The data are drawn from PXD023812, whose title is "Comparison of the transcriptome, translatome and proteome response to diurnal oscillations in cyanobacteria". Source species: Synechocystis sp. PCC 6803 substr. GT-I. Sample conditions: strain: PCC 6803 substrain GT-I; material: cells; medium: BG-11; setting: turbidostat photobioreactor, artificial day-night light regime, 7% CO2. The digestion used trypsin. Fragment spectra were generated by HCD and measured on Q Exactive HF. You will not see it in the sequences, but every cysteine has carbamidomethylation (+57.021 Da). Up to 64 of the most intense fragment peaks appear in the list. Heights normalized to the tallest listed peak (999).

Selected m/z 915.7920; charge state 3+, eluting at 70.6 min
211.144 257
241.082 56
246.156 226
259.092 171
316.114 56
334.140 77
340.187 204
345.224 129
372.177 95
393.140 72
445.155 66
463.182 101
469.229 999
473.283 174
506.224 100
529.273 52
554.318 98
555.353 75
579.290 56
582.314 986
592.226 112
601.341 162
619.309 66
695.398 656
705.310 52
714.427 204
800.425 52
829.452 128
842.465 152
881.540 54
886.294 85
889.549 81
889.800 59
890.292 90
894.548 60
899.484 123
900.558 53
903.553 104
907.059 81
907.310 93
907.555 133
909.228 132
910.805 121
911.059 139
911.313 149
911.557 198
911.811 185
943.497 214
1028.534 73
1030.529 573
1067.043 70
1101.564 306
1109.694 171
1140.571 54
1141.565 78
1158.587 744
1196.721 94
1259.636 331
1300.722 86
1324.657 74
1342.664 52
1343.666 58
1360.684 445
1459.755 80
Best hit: (+26.02)-IAEEIIFGEEEVTTGASNDLQQVAR
Est. probability: 0.90
Could also be: none
PTMs: an acetaldehyde adduct on the N-terminus
Monoisotopic mass: 2744.3505 Da
Precursor mass error: +1.3 ppm
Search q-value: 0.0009
Protein: ATP-dependent zinc metalloprotease FtsH 3 (ftsH3, P72991)
Protein positions: 486-510
Taxon: Synechocystis sp.
Neutral mass: 2744.354 Da
Ion assignments: 211.144 b2, 241.082 internal EE-H2O, 246.156 y2, 259.092 internal EE, 316.114 internal GEE, 334.140 internal FGE, 340.187 b3, 345.224 y3, 372.177 internal EEI, 445.155 internal GEEE, 463.182 internal FGEE, 469.229 b4, 473.283 y4, 554.318 a5, 582.314 b5, 601.341 y5, 695.398 b6, 714.427 y6, 829.452 y7, 842.465 b7, 899.484 b8, 943.497 y8, 1028.534 b9, 1030.529 y9, 1101.564 y10, 1140.571 y11-H2O, 1141.565 y11-NH3, 1158.587 y11, 1259.636 y12, 1342.664 y13-H2O, 1343.666 y13-NH3, 1360.684 y13, 1459.755 y14